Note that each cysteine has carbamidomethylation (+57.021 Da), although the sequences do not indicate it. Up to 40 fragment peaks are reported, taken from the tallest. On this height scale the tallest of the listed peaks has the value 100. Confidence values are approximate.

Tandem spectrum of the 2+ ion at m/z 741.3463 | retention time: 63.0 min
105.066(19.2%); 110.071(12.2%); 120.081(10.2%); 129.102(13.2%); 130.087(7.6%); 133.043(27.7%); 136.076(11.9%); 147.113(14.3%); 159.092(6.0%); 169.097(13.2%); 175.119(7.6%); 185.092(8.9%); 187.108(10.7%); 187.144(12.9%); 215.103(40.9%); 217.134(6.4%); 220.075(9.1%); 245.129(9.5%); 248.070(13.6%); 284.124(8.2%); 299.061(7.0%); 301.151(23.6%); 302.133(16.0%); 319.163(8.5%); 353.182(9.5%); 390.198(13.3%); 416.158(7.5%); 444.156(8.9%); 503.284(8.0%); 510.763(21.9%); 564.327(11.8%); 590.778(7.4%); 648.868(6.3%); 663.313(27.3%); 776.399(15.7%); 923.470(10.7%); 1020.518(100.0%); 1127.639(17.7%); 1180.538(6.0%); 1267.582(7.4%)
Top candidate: VDSCPFICLGGEK [99%]
Calculated monoisotopic mass: 1480.6690 Da
Mass error: +6.1 ppm
Matched intensity: 68%
Bond coverage: 9 of 12
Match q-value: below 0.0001
Measured neutral mass: 1480.678 Da
Identified fragments: y1 at 147.113 | y4 at 390.198 | y5 at 503.284 | y6 at 663.313 | y7 at 776.399 | y8 at 923.470 | y9 at 1020.518 | y9(2+) at 510.763 | y10(2+) at 590.778 | y11 at 1267.582 | b2 at 215.103 | b3 at 302.133 | y1-H2O at 129.102 | y1-NH3 at 130.087 | b3-H2O at 284.124 | b4-H2O at 444.156 | a2 at 187.108 | internal PF-CO at 217.134 | internal SC-CO at 220.075 | internal PF at 245.129 | internal SC at 248.070 | F immonium at 120.081 | C(cam) immonium at 133.043

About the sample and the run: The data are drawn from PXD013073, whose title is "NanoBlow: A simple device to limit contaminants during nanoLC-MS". Species: Mus musculus. Cleavage enzyme: trypsin. Instrument used: Q Exactive. Fragmentation used: HCD.